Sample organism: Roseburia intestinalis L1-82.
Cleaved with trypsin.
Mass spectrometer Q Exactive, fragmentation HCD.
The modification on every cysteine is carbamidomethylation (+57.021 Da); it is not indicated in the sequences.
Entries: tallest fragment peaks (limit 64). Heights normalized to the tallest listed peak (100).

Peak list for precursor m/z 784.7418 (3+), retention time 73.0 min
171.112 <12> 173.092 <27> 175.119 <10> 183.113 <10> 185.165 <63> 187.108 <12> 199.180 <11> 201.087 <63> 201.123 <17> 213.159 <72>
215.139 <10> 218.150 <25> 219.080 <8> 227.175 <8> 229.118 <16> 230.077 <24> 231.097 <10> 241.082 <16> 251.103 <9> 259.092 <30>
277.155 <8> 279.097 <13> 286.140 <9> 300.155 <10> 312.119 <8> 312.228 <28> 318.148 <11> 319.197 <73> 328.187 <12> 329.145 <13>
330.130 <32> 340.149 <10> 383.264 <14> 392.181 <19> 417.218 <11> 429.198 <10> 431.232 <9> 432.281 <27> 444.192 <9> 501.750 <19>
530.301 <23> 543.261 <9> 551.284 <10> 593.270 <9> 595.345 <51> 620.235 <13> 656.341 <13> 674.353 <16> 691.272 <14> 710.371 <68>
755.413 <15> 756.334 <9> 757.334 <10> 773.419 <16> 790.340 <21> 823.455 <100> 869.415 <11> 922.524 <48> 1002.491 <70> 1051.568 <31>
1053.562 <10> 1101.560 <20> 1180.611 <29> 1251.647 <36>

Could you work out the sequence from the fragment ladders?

Precursor: m/z 784.7418; charge: 3+; neutral mass: 2351.204 Da.

y ladder as read from the C-terminus, with water plus a proton (19.018) as the base:
y2 218.150: +199.132 = tentatively A + K, order unknown
y3 319.197: +101.047 = T
y4 432.281: +113.084 = L/I
y5 595.345: +163.064 = Y
y6 710.371: +115.026 = D
y7 823.455: +113.084 = L/I
y8 922.524: +99.069 = V
y9 1051.568: +129.044 = E
y10 1180.611: +129.043 = E
y11 1251.647: +71.036 = A
Delta mass, final y ion to intact peptide (MH+): 1100.56 = a gap, not read here

Stepping through the b ions from the N-terminus, beginning from a proton (1.007):
b2 213.159: +212.152 = tentatively L/I + V, order unknown
b3 312.228: +99.069 = V
b4 383.264: +71.036 = A
b5 530.301: +147.037 = M(+15.99)
b7 674.353: +144.052 = tentatively G + S, order unknown
b8 773.419: +99.066 = V
b10 1002.491: +229.072 = tentatively D + N, order unknown
b11 1101.560: +99.069 = V

The steps fix <212.152>VAM[Oxidation]<144.052>V<229.072>VAEEVLDYLT<199.132>, where a mass stands for residues that they leave open. Any L could be I.

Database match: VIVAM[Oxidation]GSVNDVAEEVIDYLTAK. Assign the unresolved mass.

212.152 Da is VI, whose residues add up to 212.152.
144.052 Da is GS, whose residues add up to 144.053.
229.072 Da is ND, whose residues add up to 229.070.
199.132 Da is AK, whose residues add up to 199.132.
Total: 2351.193 Da calculated, 2351.204 Da from the precursor.

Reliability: 99%
Matched peaks: 171.112 is int VA, 173.092 is int TA, 185.165 is a2, 187.108 is int SV, 201.087 is int AE, 201.123 is y2-NH3, 213.159 is b2, 215.139 is int LT, 218.150 is y2, 219.080 is int AM[Oxidation], 229.118 is int EV, 230.077 is int ND, 231.097 is int EE-CO, 241.082 is int EE-H2O, 251.103 is int DY-CO, 259.092 is int EE, 277.155 is int YL, 279.097 is int DY, 286.140 is int DVA, 300.155 is int VAE, 312.119 is int AEE-H2O, 312.228 is b3, 318.148 is int VAM[Oxidation], 319.197 is y3, 328.187 is int VID, 329.145 is int VND, 330.130 is int AEE, 383.264 is b4, 392.181 is int IDY, 429.198 is int VAEE, 431.232 is int IVAM[Oxidation], 432.281 is y4, 530.301 is b5, 595.345 is y5, 656.341 is b7-H2O, 674.353 is b7, 710.371 is y6, 755.413 is b8-H2O, 773.419 is b8, 823.455 is y7, 922.524 is y8, 1002.491 is b10, 1051.568 is y9, 1101.560 is b11, 1180.611 is y10, 1251.647 is y11